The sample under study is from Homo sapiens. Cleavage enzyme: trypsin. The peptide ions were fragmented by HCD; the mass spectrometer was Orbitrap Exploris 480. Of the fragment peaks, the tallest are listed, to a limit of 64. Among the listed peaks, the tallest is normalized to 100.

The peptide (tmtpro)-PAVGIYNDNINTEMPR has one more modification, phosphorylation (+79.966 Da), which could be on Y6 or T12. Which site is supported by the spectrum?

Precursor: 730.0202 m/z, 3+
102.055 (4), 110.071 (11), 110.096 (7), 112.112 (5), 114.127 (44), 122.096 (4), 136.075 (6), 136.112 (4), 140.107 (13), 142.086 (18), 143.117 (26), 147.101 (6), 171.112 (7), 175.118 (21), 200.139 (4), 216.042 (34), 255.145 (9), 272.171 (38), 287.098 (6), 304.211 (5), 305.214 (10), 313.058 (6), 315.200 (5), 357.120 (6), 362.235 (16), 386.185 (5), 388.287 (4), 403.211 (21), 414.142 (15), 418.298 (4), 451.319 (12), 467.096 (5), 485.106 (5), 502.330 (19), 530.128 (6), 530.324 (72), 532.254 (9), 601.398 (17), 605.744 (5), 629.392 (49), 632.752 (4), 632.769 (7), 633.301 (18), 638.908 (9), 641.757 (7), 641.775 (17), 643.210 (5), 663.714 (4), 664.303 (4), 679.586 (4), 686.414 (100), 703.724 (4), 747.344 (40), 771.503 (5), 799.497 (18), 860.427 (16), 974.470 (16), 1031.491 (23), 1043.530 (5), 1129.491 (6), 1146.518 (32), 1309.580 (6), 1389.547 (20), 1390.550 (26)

The site that agrees with y5 at 633.301, y6 at 747.344 and y8 at 974.470 is Y6 and not T12. The modification is on Y6: (tmtpro)-PAVGIY(ph)NDNINTEMPR.

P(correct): 95%
Peak assignments: 175.118 y1, 272.171 y2, 403.211 y3, 532.254 y4, 633.301 y5, 747.344 y6, 860.427 y7, 974.470 y8, 629.392 b4, 255.145 y2-NH3, 386.185 y3-NH3, 601.398 a4, 414.142 int GIY(ph), 102.055 imm E, 136.075 imm Y, 216.042 imm Y(ph), 305.214 tag ion